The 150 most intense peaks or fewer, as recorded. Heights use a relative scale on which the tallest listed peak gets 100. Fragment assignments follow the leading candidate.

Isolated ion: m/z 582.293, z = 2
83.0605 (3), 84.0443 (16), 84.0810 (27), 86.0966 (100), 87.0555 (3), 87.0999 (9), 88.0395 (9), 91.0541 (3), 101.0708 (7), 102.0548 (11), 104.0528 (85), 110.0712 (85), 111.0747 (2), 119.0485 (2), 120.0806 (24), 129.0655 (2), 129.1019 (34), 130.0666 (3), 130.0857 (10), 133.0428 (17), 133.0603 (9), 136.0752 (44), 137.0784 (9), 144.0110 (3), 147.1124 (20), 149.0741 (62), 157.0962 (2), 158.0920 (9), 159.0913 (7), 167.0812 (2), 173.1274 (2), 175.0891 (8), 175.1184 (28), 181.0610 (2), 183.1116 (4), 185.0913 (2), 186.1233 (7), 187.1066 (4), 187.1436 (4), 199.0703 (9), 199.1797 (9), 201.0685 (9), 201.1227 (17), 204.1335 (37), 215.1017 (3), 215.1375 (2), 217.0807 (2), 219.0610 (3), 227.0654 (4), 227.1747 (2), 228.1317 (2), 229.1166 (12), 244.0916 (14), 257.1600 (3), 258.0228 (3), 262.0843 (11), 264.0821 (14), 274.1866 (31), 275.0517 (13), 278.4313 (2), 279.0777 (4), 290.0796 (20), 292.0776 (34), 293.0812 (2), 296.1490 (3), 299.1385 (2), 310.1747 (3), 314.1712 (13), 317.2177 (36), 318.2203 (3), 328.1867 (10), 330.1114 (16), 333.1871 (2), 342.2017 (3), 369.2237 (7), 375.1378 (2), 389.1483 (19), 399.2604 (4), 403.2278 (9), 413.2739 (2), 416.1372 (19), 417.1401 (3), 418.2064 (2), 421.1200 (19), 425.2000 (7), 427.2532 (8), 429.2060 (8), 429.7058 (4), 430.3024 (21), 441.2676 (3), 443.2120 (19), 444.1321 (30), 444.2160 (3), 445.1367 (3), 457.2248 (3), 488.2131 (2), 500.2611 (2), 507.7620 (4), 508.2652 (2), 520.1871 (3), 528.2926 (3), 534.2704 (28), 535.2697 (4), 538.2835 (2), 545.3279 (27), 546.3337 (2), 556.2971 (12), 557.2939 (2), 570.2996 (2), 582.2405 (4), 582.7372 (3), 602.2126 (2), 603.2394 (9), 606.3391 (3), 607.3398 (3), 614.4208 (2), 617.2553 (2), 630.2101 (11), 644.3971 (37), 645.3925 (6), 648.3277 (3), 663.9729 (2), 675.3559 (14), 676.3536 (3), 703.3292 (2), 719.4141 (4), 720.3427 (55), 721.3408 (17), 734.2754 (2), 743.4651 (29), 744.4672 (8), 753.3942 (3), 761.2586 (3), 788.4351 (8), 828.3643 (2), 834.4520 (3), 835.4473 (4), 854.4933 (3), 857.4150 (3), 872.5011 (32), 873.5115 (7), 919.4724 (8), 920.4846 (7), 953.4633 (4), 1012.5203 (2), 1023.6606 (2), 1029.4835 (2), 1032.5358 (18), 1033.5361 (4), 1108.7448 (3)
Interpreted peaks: 147.1124 y1, 204.1335 y2, 317.2177 y3, 430.3024 y4, 545.3279 y5, 644.3971 y6, 743.4651 y7, 872.5011 y8, 1032.5358 y9, 292.0776 b2, 421.1200 b3, 520.1871 b4, 129.1019 y1-H2O, 130.0857 y1-NH3, 186.1233 y2-H2O, 187.1066 y2-NH3, 413.2739 y4-NH3, 854.4933 y8-H2O, 507.7620 y9-H2O++, 264.0821 a2, 310.1747 internal-EVV-H2O, 314.1712 internal-VVD, 328.1867 internal-EVV, 342.2017 internal-DIL, 389.1483 internal-C(cam)EV, 427.2532 internal-VVDI, 441.2676 internal-VDIL, 443.2120 internal-EVVD, 488.2131 internal-C(cam)EVV, 84.0443 imm(E-H2O), 84.0810 imm(K-NH3), 86.0966 imm(L/I), 88.0395 imm(D), 102.0548 imm(E), 104.0528 imm(M), 133.0428 imm(C(cam)), 87.0999 imm(L/I) iso1, 293.0812 b2 iso1, 318.2203 y3 iso1, 444.2160 internal-EVVD iso1, 508.2652 y9-H2O++ iso1, 546.3337 y5 iso1, 744.4672 y7 iso1, 873.5115 y8 iso1, 1033.5361 y9 iso1
Best match: MC(cam)EVVDILGK - near certain
Formula: C49H86N12O16S2; Calculated monoisotopic mass: 1162.5726 Da; Share of listed intensity explained: 47%; Bond coverage: 9 of 9; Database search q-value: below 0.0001; Source protein: SCO1 (MEDL_19602, A0A8S3REI6); Protein's organism: Mytilus edulis; Neutral mass: 1162.571 Da

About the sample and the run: Sample origin: Mytilus edulis. The study tests how isolated mitochondria of the blue mussel respond to acute hypoxia-reoxygenation stress (10 min anoxia then 15 min reoxygenation) compared with normoxic controls. Enriched mitochondrial phosphoproteins were analysed by label-free LC-MS/MS in five biological replicates per condition. Sample details: material: digestive gland mitochondria; extract: phosphoprotein enrichment; treatment: hypoxia-reoxygenation (10 min anoxia, 15 min reoxygenation). Peptides were produced with trypsin as the protease. For these measurements the instrument was Q Exactive.